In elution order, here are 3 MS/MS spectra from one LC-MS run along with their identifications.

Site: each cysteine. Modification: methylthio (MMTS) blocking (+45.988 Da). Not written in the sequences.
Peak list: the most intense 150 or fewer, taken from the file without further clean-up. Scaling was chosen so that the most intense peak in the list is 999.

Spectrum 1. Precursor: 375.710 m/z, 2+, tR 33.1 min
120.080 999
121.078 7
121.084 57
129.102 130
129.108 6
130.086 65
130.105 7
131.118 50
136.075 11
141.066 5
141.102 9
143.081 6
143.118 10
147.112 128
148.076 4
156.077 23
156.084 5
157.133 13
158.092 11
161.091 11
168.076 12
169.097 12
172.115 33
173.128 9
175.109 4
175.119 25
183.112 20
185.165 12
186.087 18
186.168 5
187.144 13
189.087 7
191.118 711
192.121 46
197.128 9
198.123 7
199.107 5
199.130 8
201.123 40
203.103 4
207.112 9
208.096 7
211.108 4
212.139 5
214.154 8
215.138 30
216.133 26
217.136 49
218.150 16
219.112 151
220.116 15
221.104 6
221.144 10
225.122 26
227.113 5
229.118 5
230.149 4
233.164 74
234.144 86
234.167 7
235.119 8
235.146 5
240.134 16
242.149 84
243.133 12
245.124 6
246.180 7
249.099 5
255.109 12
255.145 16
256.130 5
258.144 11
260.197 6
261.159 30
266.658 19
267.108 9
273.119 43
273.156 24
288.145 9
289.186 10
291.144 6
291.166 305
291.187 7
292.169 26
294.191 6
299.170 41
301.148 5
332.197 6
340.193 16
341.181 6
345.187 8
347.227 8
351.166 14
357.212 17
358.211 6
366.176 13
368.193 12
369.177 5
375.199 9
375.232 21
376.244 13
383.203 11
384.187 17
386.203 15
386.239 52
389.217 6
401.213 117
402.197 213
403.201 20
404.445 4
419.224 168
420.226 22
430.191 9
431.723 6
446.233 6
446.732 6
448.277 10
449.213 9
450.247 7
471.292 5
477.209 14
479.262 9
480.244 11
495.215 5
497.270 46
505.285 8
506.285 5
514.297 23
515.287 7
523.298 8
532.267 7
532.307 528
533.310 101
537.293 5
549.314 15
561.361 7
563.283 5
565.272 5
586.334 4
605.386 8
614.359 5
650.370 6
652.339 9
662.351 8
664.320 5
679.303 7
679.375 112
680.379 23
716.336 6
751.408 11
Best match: AFLQGSK, 95%
PTMs: none; Elemental formula: C34H55N9O10; Calculated mass: 749.4072 Da; Backbone bonds with an ion: 6 of 6; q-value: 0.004; From protein: Equilibrative nucleoside transporter (AXG93_2338s1160, A0A176VID0); Species: Marchantia polymorpha; Precursor neutral mass: 749.405 Da; Order not fixed by the main ion series: none
Peak assignments:
Imm-F 120.080
Imm-F isotope 121.084
y1-H2O 129.102
y1-NH3 130.086
y1-H2O isotope 130.105
y1 147.112
internal QG-CO 158.092
internal QG 186.087
a2 191.118
a2 isotope 192.121
internal LQ-CO 214.154
y2-H2O 216.133
b2 219.112
b2 isotope 220.116
internal FL-CO 233.164
y2 234.144
internal FL-CO isotope 234.167
y2 isotope 235.146
internal LQ 242.149
internal QGS-H2O 255.109
y5-NH3 2+ 258.144
internal FL 261.159
y5 2+ 266.658
internal QGS 273.119
y3-H2O 273.156
y3 291.166
y3 isotope 292.169
internal LQG 299.170
b3 332.197
y6 2+ 340.193
internal LQGS 386.203
internal FLQ 389.217
y4-H2O 401.213
y4-NH3 402.197
y4-NH3 isotope 403.201
y4 419.224
y4 isotope 420.226
y5-H2O 514.297
y5-NH3 515.287
y5 532.307
y5 isotope 533.310
y6-NH3 662.351
y6 679.375
y6 isotope 680.379

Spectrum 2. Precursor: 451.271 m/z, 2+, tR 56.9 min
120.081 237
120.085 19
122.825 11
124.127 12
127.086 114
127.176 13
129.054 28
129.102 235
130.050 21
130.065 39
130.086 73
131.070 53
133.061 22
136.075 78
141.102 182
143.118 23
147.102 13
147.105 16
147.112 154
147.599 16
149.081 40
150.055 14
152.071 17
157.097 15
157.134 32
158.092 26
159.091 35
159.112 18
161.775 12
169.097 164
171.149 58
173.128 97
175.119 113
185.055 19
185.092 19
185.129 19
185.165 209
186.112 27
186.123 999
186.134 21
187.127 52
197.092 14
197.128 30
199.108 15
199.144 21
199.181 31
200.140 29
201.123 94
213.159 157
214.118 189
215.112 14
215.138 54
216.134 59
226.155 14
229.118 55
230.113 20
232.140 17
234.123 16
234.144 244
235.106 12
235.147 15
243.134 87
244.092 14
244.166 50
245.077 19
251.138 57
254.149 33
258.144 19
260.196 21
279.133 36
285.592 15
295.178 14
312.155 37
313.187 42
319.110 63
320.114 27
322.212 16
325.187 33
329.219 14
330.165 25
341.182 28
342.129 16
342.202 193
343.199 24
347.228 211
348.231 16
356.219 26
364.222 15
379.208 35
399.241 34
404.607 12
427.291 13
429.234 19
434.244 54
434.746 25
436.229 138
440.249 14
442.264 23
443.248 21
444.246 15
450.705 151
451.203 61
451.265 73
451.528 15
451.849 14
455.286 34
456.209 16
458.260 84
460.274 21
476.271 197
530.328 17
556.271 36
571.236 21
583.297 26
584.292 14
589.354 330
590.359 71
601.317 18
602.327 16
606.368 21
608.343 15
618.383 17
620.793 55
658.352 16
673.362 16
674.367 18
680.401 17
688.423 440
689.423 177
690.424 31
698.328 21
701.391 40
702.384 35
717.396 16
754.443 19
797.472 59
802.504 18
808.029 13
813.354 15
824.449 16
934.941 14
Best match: NVVIELSK, 95%
PTMs: none; Elemental formula: C40H72N10O13; Calculated mass: 900.5280 Da; Backbone bonds with an ion: 6 of 7; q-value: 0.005; Precursor neutral mass: 900.527 Da; Order not fixed by the main ion series: N1-V2
Peak assignments:
y1-H2O 129.102
y1-NH3 130.086
y1 147.112
internal VV-CO 171.149
internal LS-CO 173.128
internal VI-CO 185.165
a2 186.123
a2 isotope 187.127
b2-NH3 197.092
internal VV 199.144
internal LS 201.123
internal VI 213.159
b2 214.118
internal IE-CO 215.138
y2-H2O 216.134
y2 234.144
y2 isotope 235.147
internal IE 243.134
y5 2+ 295.178
internal ELS-H2O 312.155
b3 313.187
y3-H2O 329.219
internal ELS 330.165
internal VIE 342.202
y3 347.228
y3 isotope 348.231
internal IEL 356.219
parent-H2O 2+ 442.264
internal IELS 443.248
internal VIEL 455.286
y4-H2O 458.260
y4 476.271
y5 589.354
y5 isotope 590.359
y6 688.423
y6 isotope 689.423
y6 2nd isotope 690.424

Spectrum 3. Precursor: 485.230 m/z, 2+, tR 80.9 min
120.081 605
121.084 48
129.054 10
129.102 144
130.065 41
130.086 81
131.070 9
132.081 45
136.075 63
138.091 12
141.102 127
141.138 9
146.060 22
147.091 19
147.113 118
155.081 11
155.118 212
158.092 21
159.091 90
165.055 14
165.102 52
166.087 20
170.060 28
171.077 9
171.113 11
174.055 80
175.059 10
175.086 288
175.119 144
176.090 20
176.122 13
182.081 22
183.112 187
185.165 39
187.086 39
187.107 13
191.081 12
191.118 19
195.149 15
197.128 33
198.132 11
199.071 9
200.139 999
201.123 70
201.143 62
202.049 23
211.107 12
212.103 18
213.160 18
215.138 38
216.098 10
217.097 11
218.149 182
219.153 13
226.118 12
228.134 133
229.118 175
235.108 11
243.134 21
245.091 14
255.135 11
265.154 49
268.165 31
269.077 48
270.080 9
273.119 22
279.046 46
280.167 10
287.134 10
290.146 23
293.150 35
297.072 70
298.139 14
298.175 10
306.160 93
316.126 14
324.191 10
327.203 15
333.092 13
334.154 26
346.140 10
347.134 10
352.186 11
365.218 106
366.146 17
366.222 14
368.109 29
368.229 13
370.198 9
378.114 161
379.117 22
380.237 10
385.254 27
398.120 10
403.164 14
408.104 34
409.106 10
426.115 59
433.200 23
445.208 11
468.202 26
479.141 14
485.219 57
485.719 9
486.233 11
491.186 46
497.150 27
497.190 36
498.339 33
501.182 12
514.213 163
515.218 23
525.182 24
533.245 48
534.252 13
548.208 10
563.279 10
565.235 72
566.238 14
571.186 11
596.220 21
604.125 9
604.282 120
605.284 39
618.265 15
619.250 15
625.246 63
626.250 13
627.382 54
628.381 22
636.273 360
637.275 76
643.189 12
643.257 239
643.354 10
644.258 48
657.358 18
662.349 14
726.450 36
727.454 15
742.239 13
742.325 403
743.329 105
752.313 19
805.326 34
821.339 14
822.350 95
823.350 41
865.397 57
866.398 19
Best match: NIVECFAK, 95%
PTMs: only the fixed ones; Elemental formula: C42H68N10O12S2; Calculated mass: 968.4460 Da; Backbone bonds with an ion: 6 of 7; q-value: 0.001; Precursor neutral mass: 968.445 Da; Order not fixed by the main ion series: N1-I2
Peak assignments:
Imm-F 120.081
Imm-F isotope 121.084
y1-H2O 129.102
y1-NH3 130.086
y1 147.113
internal IV-CO 185.165
a2 200.139
y2-NH3 201.123
a2 isotope 201.143
b2-NH3 211.107
internal IV 213.160
y2 218.149
y2 isotope 219.153
b2 228.134
internal VE 229.118
internal CF-CO 269.077
internal CF-CO isotope 270.080
internal EC 279.046
internal CF 297.072
b3 327.203
y3 365.218
y3 isotope 366.222
internal CFA 368.109
internal VEC 378.114
internal VEC isotope 379.117
internal ECF-H2O 408.104
internal ECF-H2O isotope 409.106
internal ECF 426.115
internal ECFA 497.150
y4-NH3 497.190
y4 514.213
y4 isotope 515.218
internal VECF 525.182
y5-H2O 625.246
y5-H2O isotope 626.250
y5 643.257
y5 isotope 644.258
y6 742.325
y6 isotope 743.329
b6 752.313
Likely co-fragmented peptide: ELVELPLR (2+, m/z 484.79): y1 175.119, b2 243.134, y3 385.254, y4 498.339, y5 627.382, y6 726.450

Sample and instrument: Sample organism: Marchantia polymorpha. Digestion of the proteins employed trypsin. Acquisition: HCD on Orbitrap Exploris 480.